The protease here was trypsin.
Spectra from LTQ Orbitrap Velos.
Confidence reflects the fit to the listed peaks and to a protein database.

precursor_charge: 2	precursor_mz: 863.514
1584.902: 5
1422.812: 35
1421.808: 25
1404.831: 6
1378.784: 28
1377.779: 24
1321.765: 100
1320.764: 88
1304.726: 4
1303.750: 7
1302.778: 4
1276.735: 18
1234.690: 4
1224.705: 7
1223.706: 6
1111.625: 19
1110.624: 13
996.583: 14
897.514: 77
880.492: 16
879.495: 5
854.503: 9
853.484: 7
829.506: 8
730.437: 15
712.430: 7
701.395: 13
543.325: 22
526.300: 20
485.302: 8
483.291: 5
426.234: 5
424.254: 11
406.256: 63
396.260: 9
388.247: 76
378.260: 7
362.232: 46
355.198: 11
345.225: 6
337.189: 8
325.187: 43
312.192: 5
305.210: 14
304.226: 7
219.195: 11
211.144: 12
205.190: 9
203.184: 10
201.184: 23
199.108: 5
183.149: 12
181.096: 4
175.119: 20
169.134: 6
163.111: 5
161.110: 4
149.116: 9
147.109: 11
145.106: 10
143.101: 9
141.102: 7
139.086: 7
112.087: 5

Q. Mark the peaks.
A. 112.087 imm. R-NH3; 175.119 y1; 305.210 intact tag; 312.192 internal PTL; 325.187 internal PIN; 345.225 y3; 355.198 internal PVGT; 378.260 a1; 406.256 b1; 424.254 internal PINV; 485.302 b2-H2O; 526.300 y5-NH3; 543.325 y5; 701.395 y7; 712.430 b4-H2O; 730.437 b4; 829.506 b5; 854.503 prec-H2O++; 879.495 y9-H2O; 880.492 y9-NH3; 897.514 y9; 996.583 y10; 1110.624 y11; 1223.706 y12; 1224.705 y12 isotope; 1303.750 y13-NH3; 1320.764 y13; 1321.765 y13 isotope

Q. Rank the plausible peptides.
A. {"(itraq8)-TPINVPVGTPTLGR": 0.99}

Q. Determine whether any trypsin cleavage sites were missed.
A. Missed sites: 0.

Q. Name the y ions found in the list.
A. y1, y3, y5, y7, y9, y10, y11, y12 and y13.

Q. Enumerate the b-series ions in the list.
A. b1, b4 and b5.